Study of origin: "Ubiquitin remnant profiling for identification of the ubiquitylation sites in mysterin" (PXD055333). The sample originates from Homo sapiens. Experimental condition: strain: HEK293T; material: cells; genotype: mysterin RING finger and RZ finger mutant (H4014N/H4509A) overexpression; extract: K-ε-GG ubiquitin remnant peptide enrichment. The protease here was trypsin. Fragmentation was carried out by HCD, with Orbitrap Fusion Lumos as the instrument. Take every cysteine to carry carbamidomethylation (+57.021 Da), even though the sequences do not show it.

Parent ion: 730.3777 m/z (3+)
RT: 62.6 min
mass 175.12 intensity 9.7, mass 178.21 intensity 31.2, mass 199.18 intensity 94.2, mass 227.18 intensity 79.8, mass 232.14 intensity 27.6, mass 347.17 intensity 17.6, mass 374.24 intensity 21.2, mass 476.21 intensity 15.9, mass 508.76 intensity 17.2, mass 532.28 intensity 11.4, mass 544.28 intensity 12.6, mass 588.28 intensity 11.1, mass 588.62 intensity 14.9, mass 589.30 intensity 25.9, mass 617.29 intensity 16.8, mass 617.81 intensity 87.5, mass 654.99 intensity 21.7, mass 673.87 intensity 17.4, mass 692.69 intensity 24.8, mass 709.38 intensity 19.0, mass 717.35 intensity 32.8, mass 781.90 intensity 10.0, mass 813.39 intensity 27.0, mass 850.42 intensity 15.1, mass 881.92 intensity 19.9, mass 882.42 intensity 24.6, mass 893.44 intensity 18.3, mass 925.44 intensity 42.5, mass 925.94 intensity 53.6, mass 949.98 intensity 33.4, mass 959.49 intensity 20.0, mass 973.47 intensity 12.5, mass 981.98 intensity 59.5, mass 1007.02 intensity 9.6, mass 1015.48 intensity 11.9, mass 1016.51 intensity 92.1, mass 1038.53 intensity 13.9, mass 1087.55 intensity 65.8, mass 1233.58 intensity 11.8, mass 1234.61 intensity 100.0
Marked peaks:
mz,ion
175.12,y1
199.18,a2
227.18,b2
532.28,y7²⁺
617.29,y13³⁺
654.99,y14³⁺
692.69,y15³⁺
813.39,y11²⁺
881.92,y12²⁺
882.42,y12²⁺+i
893.44,y13-CH4SO²⁺
925.44,y13²⁺
925.94,y13²⁺+i
949.98,y14-CH4SO²⁺
973.47,y14-NH3²⁺
981.98,y14²⁺
1038.53,y15²⁺
Best match: ILLSHFNWDKEK(+114.04)LM(+15.99)ER
Estimated probability: 45%
Not ruled out: ILLSHFNWDK(+114.04)EKLM(+15.99)ER 45%
Protein match: E3 ubiquitin-protein ligase ARIH1 (ARIH1, Q9Y4X5); Location: 133-148; Taxon: Homo sapiens; Observed mass: 2188.111 Da